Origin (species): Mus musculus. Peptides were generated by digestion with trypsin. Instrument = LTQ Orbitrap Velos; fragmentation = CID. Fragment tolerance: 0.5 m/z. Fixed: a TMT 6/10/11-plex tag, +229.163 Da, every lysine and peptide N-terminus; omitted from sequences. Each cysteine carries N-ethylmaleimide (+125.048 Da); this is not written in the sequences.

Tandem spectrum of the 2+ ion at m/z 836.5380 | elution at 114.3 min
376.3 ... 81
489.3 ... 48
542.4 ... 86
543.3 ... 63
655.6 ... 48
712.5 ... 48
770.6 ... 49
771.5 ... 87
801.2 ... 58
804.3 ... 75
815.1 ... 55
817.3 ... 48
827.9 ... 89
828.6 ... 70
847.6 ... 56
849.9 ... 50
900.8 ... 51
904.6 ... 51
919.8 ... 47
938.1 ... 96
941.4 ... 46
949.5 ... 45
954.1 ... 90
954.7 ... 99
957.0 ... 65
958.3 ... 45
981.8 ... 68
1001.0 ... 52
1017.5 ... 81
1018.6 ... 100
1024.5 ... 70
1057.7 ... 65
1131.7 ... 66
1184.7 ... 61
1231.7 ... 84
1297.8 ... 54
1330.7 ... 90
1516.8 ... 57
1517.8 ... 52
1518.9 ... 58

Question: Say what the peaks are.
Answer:
ion	m/z
y1	376.3
y2	489.3
b3	542.4
b4	655.6
b5	712.5
p-H2O^2	827.9
y5	847.6
y7	1017.5

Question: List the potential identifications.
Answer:
- IAQLGINMLLK - 0.99

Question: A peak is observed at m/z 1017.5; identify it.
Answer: m/z: 1017.5 | Ion: y7 | Description: the last 7 residues (GINMLLK), charge 1+